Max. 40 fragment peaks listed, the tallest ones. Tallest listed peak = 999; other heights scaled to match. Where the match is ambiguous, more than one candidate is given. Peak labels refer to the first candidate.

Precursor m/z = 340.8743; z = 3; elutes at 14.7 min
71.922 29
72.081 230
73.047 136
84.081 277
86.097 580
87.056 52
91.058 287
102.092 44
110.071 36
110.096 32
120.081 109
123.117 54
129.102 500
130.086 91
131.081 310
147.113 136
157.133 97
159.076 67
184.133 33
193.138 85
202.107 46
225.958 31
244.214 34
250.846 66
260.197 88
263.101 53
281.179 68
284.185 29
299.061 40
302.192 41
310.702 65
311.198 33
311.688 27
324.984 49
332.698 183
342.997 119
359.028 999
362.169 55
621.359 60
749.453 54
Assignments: 147.11: y1 +K; 260.20: y2 +L; 621.36: y5 +DFV; 749.45: y6 +K; 159.08: b2 +SA; 129.10: y1-H2O; 130.09: y1-NH3; 131.08: a2; 362.17: internal DFV; 72.08: imm V; 84.08: imm K-NH3; 86.10: imm L/I; 120.08: imm F
Leading candidate: SAIKDFVLK - confident
PTMs: none
Monoisotopic mass: 1019.6015 Da
Precursor mass error: -0.5 ppm
Matched intensity: 48%
Bonds covered: 5 of 8
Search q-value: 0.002
Protein match: Protein disulfide-isomerase A4 (PDIA4, P13667)
Protein positions: 383-391
Organism: Homo sapiens
Measured neutral mass: 1019.601 Da
Stretches of unproven order: S1-A2, D5-V7

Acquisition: Origin (species): Homo sapiens. Recorded for this sample: material: kidney tumour tissue; clinical group: renal cell carcinoma; extract: HLA class I immunopeptides (W6/32 immunoprecipitation); fraction: 3. No digest: the peptides were measured without adding a protease. Spectrometer: Q Exactive HF.